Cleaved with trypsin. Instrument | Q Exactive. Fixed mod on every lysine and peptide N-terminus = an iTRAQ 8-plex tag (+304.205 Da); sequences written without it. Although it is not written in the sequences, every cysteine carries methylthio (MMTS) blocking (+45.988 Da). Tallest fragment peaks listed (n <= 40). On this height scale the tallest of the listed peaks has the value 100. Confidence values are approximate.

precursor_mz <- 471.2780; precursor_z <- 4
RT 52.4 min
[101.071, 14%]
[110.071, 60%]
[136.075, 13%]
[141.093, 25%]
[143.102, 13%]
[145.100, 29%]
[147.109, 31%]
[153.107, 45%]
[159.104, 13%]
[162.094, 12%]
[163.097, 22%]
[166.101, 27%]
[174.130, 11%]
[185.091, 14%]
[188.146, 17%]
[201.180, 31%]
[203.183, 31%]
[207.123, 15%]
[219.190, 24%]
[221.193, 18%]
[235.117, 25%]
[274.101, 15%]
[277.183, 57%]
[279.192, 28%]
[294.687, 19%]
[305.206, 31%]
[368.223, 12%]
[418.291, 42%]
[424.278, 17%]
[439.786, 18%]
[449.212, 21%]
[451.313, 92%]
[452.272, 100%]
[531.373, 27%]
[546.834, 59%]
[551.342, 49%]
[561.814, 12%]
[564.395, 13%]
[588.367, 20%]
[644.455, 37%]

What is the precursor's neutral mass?
Applying (m/z − 1.00728) × 4 yields 1881.083 Da.

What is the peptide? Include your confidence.
FVLPSEGIFHK
Estimated probability: 98%

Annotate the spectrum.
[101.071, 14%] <?>
[110.071, 60%] <immonium H>
[136.075, 13%] <?>
[141.093, 25%] <?>
[143.102, 13%] <?>
[145.100, 29%] <?>
[147.109, 31%] <?>
[153.107, 45%] <?>
[159.104, 13%] <?>
[162.094, 12%] <?>
[163.097, 22%] <?>
[166.101, 27%] <?>
[174.130, 11%] <?>
[185.091, 14%] <?>
[188.146, 17%] <?>
[201.180, 31%] <?>
[203.183, 31%] <?>
[207.123, 15%] <?>
[219.190, 24%] <?>
[221.193, 18%] <?>
[235.117, 25%] <?>
[274.101, 15%] <internal SEG>
[277.183, 57%] <?>
[279.192, 28%] <?>
[294.687, 19%] <y2++>
[305.206, 31%] <intact tag>
[368.223, 12%] <y3++>
[418.291, 42%] <?>
[424.278, 17%] <a1>
[439.786, 18%] <?>
[449.212, 21%] <?>
[451.313, 92%] <y1>
[452.272, 100%] <b1>
[531.373, 27%] <?>
[546.834, 59%] <?>
[551.342, 49%] <b2>
[561.814, 12%] <?>
[564.395, 13%] <?>
[588.367, 20%] <y2>
[644.455, 37%] <?>

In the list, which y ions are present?
y1, y2 and y3.

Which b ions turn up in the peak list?
b1 and b2.